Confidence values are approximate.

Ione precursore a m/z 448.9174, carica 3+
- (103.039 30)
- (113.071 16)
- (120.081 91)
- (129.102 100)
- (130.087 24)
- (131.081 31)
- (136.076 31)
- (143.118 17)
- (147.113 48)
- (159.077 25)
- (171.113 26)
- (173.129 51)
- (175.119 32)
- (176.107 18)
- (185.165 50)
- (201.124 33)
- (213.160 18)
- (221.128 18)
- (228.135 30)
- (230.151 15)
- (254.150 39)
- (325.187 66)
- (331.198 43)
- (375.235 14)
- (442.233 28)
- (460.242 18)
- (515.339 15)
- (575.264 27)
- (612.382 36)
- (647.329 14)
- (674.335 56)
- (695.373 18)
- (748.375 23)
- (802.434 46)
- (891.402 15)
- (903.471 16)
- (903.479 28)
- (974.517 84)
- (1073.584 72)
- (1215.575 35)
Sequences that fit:
- GTIVATKVDEPSK: firm
Mods: none | Elemental formula: C58H101N15O21 | Calculated monoisotopic mass: 1343.7296 Da | Precursor mass error: +0.5 ppm | Explained intensity: 57% | Bond coverage: 10 of 12 | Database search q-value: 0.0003 | Source protein: Mannose-1-phosphate guanyltransferase (PSA1, P41940) | Residues: 131-143 | Observed mass: 1343.730 Da | Order taken from the database: G1-T2, P11-S12
Fragment ions:
| m/z | ion |
|---|---|
| 129.102 | y1-H2O |
| 130.087 | y1-NH3 |
| 131.081 | a2 |
| 143.118 | int. VA-CO |
| 147.113 | y1 |
| 159.077 | b2 |
| 171.113 | int. VA |
| 185.165 | int. IV-CO |
| 213.160 | int. IV |
| 230.151 | int. TK |
| 254.150 | b3-H2O |
| 331.198 | y3 |
| 442.233 | y4-H2O |
| 460.242 | y4 |
| 575.264 | y5 |
| 674.335 | y6 |
| 802.434 | y7 |
| 903.479 | y8 |
| 974.517 | y9 |
| 1073.584 | y10 |

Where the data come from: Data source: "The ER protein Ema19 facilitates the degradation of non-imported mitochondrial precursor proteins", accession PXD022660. The study covers Chlamydomonas reinhardtii and Saccharomyces cerevisiae. Experimental condition: material: cell lysate; medium: full medium with 2% glucose; extract: GFP-Trap co-immunoprecipitation, on-bead tryptic digest. Digestion enzyme: trypsin. The measurements were made on Q Exactive HF. These are deconvoluted peaks, so an ion of higher charge, the precursor included, can appear at its 1+ m/z.